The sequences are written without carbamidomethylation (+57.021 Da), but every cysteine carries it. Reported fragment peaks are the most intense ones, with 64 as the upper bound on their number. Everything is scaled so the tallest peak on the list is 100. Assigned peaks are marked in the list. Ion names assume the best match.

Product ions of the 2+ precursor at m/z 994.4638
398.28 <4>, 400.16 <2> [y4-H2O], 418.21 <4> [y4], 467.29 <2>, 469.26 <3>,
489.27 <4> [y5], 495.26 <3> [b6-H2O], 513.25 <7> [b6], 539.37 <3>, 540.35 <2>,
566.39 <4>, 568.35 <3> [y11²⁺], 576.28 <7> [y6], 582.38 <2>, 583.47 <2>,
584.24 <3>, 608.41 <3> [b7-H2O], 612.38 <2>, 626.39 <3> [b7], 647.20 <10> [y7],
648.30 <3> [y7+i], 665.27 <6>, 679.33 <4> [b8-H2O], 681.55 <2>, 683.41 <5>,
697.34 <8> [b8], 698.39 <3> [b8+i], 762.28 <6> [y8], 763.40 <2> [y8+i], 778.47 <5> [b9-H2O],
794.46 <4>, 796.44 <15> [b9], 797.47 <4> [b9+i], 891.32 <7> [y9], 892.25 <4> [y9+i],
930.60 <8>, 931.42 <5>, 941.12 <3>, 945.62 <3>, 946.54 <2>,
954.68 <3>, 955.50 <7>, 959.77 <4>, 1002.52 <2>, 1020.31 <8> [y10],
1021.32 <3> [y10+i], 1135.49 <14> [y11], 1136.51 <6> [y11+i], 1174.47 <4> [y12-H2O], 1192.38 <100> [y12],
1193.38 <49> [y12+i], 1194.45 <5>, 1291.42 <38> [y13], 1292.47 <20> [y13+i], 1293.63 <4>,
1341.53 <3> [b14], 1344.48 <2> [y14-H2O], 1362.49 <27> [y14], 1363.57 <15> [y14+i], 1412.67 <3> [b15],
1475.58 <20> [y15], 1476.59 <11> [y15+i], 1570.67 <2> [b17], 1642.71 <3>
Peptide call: ALDGGVLAVGDEEDASAAGDR
Chance of being right: 99%
Lower-ranked matches: none in contention
Mods: none
Chemical formula: C80H130N24O35
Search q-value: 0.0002
Order taken from the database: A1-V6, A18-R21

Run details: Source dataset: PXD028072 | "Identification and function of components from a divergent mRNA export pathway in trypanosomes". Organism: Trypanosoma cruzi Dm28c. Sample conditions: strain: Dm28c; genotype: wild type. Proteins were subjected to digestion with trypsin. Acquisition instrument: LTQ Orbitrap XL ETD. Fragment masses are of low resolution, good to about 0.5 m/z.